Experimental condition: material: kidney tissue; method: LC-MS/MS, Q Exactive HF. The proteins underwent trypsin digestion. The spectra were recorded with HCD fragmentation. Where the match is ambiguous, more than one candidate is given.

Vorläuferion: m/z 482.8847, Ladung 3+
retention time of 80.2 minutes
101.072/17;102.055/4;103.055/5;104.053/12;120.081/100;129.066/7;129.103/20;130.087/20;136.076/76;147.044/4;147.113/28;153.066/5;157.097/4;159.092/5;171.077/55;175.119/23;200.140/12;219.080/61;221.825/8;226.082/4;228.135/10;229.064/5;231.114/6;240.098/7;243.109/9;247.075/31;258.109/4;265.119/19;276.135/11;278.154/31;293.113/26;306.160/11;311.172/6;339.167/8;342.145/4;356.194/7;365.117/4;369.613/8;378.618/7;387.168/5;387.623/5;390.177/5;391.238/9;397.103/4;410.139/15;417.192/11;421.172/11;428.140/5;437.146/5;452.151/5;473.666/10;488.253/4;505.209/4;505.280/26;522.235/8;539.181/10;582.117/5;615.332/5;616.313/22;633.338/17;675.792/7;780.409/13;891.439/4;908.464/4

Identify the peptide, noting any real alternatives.
DMYEQFQNIMK [99%]

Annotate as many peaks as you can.
y1 at 147.11 | y2 at 278.15 | y3 at 391.24 | y4 at 505.28 | y5 at 633.34 | y6 at 780.41 | y7 at 908.46 | b2 at 247.08 | b3 at 410.14 | b4 at 539.18 | y1-H2O at 129.10 | y1-NH3 at 130.09 | y4-NH3 at 488.25 | y5-NH3 at 616.31 | y7-NH3 at 891.44 | b2-H2O at 229.06 | a2 at 219.08 | int NI-CO at 200.14 | int NI at 228.14 | int EQ-H2O at 240.10 | int QN at 243.11 | int EQ at 258.11 | int YE-CO at 265.12 | int QF at 276.14 | int YE at 293.11 | int QNI at 356.19 | int FQN at 390.18 | int YEQ at 421.17 | immonium Q at 101.07 | immonium E at 102.06 | immonium M at 104.05 | immonium F at 120.08 | immonium Y at 136.08

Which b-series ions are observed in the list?
b2, b3 and b4.

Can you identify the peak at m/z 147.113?
The identity of the m/z 147.113 peak is y1: the last residue (K), charge 1+.

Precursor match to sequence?
The calculated m/z is 482.8846, so the error is +0.2 ppm.

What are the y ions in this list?
y1, y2, y3, y4, y5, y6 and y7.